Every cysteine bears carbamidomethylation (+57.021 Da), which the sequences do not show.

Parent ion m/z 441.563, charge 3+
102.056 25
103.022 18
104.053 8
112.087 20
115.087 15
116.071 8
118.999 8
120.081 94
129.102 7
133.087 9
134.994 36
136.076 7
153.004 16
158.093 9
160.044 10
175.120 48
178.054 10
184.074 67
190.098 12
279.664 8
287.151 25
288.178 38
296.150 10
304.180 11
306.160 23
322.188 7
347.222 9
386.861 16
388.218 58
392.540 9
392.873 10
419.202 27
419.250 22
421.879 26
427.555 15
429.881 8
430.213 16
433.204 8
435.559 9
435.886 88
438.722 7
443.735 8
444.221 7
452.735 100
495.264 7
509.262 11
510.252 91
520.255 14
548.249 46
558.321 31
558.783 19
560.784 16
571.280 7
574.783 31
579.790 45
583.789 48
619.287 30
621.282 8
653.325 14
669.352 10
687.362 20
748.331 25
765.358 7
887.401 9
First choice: [Gln->pyro-Glu]-QAHVELAERMR
Reliability: 0.80
Runners-up: something unlisted - 0.20
Observed mass: 1321.667 Da
Peak identities:
y1 +R: 175.120
y2 +M: 306.160
y6++: 388.218
y7++ +E: 452.735
b4: 419.202
b5 +E: 548.249
b9++: 509.262
b10++ +M: 574.783
y1-NH3: 158.093
y4-H2O++: 287.151
y7-H2O++: 443.735
y7-NH3++: 444.221
a5: 520.255
p-H2O+++: 435.559
p-NH3+++: 435.886
E immonium: 102.056
M immonium: 104.053
R-NH3 immonium: 112.087

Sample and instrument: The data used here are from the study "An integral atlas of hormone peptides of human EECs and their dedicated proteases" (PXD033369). Organism: Homo sapiens. Human ileum-derived organoids with doxycycline-inducible NEUROG3 were differentiated into enteroendocrine cells to study prohormone processing. CRISPR-Cas9 knockouts of hormone-processing proteases (PCSK1, PCSK2, PCSK1/PCSK2, CPE, CPB1 and others) were compared with parental and wild-type sibling clones by peptidomics of intracellular lysates and stimulated secretomes, in technical triplicates. Sample conditions: genotype: PCSK1 knockout. Proteins were proteolysed with trypsin. Measurements were performed with Orbitrap Exploris 480 as the instrument.